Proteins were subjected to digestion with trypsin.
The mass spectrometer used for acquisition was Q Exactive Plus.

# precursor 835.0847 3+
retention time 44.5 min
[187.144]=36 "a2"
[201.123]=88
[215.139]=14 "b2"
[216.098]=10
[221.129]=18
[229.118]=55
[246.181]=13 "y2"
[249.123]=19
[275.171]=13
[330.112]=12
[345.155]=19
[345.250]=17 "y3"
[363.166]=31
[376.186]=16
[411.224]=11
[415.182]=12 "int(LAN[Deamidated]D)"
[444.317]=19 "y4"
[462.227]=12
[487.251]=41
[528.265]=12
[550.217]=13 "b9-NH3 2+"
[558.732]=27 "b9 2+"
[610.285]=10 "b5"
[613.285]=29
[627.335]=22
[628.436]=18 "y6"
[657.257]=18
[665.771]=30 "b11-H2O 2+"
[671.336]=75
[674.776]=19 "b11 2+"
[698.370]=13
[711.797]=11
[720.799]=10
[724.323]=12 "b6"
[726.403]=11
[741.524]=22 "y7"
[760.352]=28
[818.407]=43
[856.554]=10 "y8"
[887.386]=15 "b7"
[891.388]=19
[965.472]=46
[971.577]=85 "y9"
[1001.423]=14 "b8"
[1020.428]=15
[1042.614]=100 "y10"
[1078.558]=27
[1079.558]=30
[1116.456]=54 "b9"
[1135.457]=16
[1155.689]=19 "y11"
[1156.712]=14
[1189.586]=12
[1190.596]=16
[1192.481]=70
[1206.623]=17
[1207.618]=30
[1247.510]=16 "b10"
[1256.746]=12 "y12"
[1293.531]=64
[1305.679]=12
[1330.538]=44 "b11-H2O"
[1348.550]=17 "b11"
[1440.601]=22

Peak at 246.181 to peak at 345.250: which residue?
The observed gap, 99.069, agrees with the residue mass of valine (V), 99.068.

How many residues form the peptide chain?
Length: 22 residues.

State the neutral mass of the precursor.
2502.232 Da, found by subtracting 1.00728 from the m/z and multiplying the difference by 3.

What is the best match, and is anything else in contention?
TIEHENYNDMTLAN[Deamidated]DIALVVVK (99%)

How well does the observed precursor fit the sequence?
Calculation gives m/z 835.0843, hence an error of +0.4 ppm.